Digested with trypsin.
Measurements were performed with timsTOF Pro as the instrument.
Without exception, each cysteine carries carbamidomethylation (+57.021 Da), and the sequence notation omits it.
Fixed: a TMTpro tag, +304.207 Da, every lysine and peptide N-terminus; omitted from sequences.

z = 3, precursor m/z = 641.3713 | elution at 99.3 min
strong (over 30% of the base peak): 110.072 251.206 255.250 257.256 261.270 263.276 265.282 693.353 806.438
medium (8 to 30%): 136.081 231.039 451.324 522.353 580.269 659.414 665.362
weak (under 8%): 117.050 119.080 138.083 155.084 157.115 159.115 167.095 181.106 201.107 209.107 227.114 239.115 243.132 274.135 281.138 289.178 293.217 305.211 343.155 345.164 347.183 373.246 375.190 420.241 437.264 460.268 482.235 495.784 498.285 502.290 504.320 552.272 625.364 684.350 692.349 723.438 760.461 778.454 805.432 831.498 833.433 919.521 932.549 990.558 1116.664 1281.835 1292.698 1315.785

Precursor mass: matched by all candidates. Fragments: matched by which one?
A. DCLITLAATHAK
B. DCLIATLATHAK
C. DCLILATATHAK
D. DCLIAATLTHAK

C (DCLILATATHAK). For the b and y ions, the match counts are 10 for A, 10 for B, 13 for C and 9 for D.

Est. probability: 99%
Peak labels: 522.353 is y2 +AK | 659.414 is y3 +H | 760.461 is y4 +T | 831.498 is y5 +A | 932.549 is y6 +T | 502.290 is y7++ +A | 1116.664 is y8 +L | 420.241 is b1 +D | 580.269 is b2 +C | 693.353 is b3 +L | 806.438 is b4 +I | 919.521 is b5 +L | 990.558 is b6 +A | 552.272 is a2 | 665.362 is a3 | 110.072 is Imm-H | 305.211 is intact tag